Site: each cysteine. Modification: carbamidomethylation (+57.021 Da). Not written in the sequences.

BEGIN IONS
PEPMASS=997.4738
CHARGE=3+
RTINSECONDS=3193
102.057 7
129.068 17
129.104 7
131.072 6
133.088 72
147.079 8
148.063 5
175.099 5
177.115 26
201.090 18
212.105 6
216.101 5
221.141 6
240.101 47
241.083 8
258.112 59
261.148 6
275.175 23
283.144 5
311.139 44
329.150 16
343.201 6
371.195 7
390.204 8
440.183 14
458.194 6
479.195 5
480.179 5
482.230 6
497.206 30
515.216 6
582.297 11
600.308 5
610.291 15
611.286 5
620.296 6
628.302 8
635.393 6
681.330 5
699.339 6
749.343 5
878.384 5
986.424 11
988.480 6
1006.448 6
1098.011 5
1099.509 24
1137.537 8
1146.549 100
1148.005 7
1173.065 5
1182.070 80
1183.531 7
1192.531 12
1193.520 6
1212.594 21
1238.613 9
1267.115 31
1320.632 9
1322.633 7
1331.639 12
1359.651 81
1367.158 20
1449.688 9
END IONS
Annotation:
275.175 y3
390.204 y4
620.296 y6
749.343 y7
878.384 y8
1006.448 y9
1192.531 y10
1320.632 y11
1098.011 y19²⁺
1146.549 y20²⁺
1182.070 y21²⁺
1238.613 y22²⁺
1267.115 y23²⁺
1331.639 y24²⁺
1367.158 y25²⁺
258.112 b2
329.150 b3
458.194 b4
515.216 b5
628.302 b6
699.339 b7
129.104 y1-H2O
1137.537 y20-H2O²⁺
1173.065 y21-H2O²⁺
1322.633 y24-H2O²⁺
240.101 b2-H2O
241.083 b2-NH3
311.139 b3-H2O
440.183 b4-H2O
497.206 b5-H2O
610.291 b6-H2O
681.330 b7-H2O
102.057 a1
600.308 a6
129.068 GA internal
201.090 AE internal
371.195 AEGI internal
Suggested sequence: EQAEGIAPSTSIEEVEKWQEETEDGAK (prob. 0.99)
Modifications: none; Molecular formula: C126H196N32O52; Mass error: +10.7 ppm; Intensity explained: 65%; Bonds covered: 15 of 26; From protein: Endonuclease MutS2 (mutS2, A0AAW8RDT4); Position in protein: 29-55; Species: Carnobacterium divergens; Residues the ladder does not order: E1-Q2, S9-E16, T22-E23, G25-K27

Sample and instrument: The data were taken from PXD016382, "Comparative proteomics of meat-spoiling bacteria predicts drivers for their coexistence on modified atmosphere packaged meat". Recorded for this sample: material: bacterial cells; medium: meat simulation medium; time: exponential growth phase. The digesting enzyme was trypsin. The mass spectrometer used was Q Exactive HF-X, with HCD as the fragmentation method.